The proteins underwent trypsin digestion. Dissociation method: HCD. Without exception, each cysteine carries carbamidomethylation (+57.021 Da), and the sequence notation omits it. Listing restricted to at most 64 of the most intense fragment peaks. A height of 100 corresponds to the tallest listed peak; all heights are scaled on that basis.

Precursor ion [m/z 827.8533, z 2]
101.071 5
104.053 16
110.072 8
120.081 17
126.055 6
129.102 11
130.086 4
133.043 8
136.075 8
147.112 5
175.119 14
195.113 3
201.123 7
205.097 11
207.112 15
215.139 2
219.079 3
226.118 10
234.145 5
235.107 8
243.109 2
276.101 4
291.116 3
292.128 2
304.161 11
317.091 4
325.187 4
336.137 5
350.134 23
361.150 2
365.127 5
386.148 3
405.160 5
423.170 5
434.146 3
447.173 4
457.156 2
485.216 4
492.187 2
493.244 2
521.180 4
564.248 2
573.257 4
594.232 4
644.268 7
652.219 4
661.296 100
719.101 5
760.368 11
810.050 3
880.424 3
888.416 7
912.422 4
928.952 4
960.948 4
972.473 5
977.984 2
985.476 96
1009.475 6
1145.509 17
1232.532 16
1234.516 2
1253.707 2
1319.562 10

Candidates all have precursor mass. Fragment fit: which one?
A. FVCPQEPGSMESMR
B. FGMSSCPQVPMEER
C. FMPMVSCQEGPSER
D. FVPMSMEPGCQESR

Option: B; peptide: FGMSSCPQVPMEER. The matched b and y ions number 1 for A, 15 for B, 2 for C and 1 for D.

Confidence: 99%
Peak annotations: 661.30 y5+, 985.48 y8+, 120.08 immonium F, 1145.51 y9+, 1232.53 y10+, 104.05 immonium M, 175.12 y1+, 760.37 y6+, 205.10 b2+, 304.16 y2+, 226.12 internal PQ, 1319.56 y11+, 133.04 immonium C(cam), 644.27 y5-NH3+, 888.42 y7+, 405.16 b4-H2O+, 336.14 b3+, 423.17 b4+, 101.07 immonium Q, 652.22 b6-H2O+, 325.19 internal PQV, 276.10 internal GMS, 485.22 internal CPQV, 573.26 y9++, 386.15 internal CPQ, 219.08 internal MS, 564.25 y4+, 492.19 b5-H2O+, 493.24 y8++